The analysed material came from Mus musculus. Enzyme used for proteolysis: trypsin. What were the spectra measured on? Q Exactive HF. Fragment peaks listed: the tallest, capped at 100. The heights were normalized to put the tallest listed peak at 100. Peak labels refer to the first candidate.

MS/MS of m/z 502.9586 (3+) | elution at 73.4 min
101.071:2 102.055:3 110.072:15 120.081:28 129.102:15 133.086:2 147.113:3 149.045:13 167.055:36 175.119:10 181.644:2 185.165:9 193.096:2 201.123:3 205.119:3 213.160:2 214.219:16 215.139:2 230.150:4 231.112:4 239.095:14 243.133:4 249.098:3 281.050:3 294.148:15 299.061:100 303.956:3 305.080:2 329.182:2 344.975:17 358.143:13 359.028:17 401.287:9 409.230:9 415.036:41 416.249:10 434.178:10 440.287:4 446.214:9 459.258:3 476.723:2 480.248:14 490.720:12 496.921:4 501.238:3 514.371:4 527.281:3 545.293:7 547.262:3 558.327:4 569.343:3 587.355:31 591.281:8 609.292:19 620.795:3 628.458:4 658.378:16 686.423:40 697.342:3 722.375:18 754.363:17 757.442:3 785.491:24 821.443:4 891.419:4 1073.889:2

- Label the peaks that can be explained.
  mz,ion
686.423,b6
587.355,b5
120.081,Imm-F
785.491,b7
609.292,y5
722.375,y6
658.378,y6-CH4SO
294.148,y2
129.102,y1-H2O
480.248,y4
416.249,y4-CH4SO
591.281,y5-H2O
545.293,y5-CH4SO
558.327,int PITFV
821.443,y7
230.150,y2-CH4SO
440.287,b4
757.442,y7-CH4SO
147.113,y1
459.258,int PITF
569.343,b5-H2O
102.055,Imm-E

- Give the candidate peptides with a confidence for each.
  * KPITFVVLESVM[Oxidation]K (confidence 99%)

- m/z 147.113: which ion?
  The peak at m/z 147.113 comes from y1, that is, the last residue (K), charge 1+.

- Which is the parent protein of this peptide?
  RNA N(6)-adenosine-methyltransferase METTL16 (Mettl16, Q9CQG2), residues 310 to 322.